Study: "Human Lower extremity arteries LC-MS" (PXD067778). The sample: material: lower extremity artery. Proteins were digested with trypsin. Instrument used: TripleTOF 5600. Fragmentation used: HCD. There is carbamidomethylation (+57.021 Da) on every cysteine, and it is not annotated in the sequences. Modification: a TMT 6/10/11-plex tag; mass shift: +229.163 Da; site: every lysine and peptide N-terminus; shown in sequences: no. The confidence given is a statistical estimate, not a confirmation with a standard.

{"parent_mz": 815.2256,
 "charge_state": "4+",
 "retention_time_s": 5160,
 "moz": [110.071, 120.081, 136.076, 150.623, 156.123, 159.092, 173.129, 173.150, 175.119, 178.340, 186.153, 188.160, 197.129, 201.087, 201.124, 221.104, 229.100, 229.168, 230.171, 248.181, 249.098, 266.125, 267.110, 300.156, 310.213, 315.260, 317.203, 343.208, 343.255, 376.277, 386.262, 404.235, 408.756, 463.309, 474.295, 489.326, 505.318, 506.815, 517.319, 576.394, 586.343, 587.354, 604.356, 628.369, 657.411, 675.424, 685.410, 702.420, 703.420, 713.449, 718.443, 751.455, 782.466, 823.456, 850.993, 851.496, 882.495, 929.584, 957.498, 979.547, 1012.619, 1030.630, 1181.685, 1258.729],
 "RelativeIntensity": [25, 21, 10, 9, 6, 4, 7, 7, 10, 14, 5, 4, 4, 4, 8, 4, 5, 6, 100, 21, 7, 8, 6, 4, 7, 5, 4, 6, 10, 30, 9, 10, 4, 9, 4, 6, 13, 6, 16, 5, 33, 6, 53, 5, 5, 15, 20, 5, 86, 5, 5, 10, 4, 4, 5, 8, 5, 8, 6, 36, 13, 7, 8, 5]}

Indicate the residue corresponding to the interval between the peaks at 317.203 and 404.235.
Gap: 87.032 | Match: serine (S) | Residue mass: 87.032

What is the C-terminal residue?
Lysine, written K.

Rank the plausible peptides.
  SSISVILTVEAVEHQVKPMFVEK (prob. 0.99)

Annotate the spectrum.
[(230.171, "cleaved tag"), (703.420, "b5"), (604.356, "b4"), (979.547, "y6"), (586.343, "b4-18"), (376.277, "y1"), (110.071, "H immonium"), (120.081, "F immonium"), (685.410, "b5-18"), (517.319, "b3"), (675.424, "a5"), (505.318, "y2"), (1012.619, "b8-18"), (404.235, "b2"), (751.455, "y4"), (851.496, "y10^2+ isotope"), (201.124, "int SI"), (266.125, "int HQ"), (929.584, "b7"), (249.098, "int EH-18"), (173.129, "int SI-28"), (1030.630, "b8"), (489.326, "a3"), (587.354, "y3-17"), (267.110, "int EH"), (718.443, "y8^2+"), (882.495, "y5"), (1258.729, "b10"), (850.993, "y10^2+"), (229.100, "int PM"), (317.203, "b1"), (300.156, "int VEA"), (782.466, "y9^2+"), (201.087, "int EA")]

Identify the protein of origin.
Titin (TTN, Q8WZ42), residues 1539 to 1561.

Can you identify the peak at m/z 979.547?
m/z: 979.547 | Ion: y6 | Description: the last 6 residues (PMFVEK), charge 1+

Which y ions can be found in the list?
y1, y2, y4, y5, y6, y8, y9 and y10.

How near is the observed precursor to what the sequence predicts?
A theoretical m/z of 815.2251 puts the error at +0.6 ppm.